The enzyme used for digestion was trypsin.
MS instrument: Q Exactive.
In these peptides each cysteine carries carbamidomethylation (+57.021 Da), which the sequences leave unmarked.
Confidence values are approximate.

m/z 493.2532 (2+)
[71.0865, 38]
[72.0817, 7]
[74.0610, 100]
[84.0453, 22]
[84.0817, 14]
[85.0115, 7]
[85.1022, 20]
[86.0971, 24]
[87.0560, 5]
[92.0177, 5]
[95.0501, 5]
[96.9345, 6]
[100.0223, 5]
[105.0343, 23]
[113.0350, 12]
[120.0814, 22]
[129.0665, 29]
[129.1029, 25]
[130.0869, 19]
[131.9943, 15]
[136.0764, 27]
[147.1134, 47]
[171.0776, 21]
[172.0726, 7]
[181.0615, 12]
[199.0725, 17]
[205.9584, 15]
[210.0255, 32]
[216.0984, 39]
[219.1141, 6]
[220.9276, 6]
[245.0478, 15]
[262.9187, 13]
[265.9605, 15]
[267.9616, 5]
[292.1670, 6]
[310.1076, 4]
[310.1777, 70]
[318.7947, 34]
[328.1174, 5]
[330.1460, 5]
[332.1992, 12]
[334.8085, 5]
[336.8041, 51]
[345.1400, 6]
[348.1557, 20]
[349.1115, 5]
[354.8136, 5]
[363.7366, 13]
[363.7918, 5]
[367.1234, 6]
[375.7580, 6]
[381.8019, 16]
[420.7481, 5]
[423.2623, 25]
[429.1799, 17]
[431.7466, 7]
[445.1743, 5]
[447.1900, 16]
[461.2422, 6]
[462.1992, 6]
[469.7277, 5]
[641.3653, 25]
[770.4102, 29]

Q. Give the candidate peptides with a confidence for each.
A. TNEFALYK
Reliability: 0.99

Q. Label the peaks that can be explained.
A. 74.0610 (a1), 84.0453 (imm(E-H2O)), 84.0817 (imm(K-NH3)), 86.0971 (imm(L/I)), 87.0560 (imm(N)), 120.0814 (imm(F)), 129.1029 (y1-H2O), 130.0869 (y1-NH3), 136.0764 (imm(Y)), 147.1134 (y1), 199.0725 (b2-NH3), 216.0984 (b2), 219.1141 (internal-FA), 292.1670 (y2-H2O), 310.1777 (y2), 328.1174 (b3-NH3), 330.1460 (internal-EFA-H2O), 332.1992 (internal-FAL), 345.1400 (b3), 348.1557 (internal-EFA), 423.2623 (y3), 461.2422 (internal-EFAL), 462.1992 (internal-NEFA), 641.3653 (y5), 770.4102 (y6)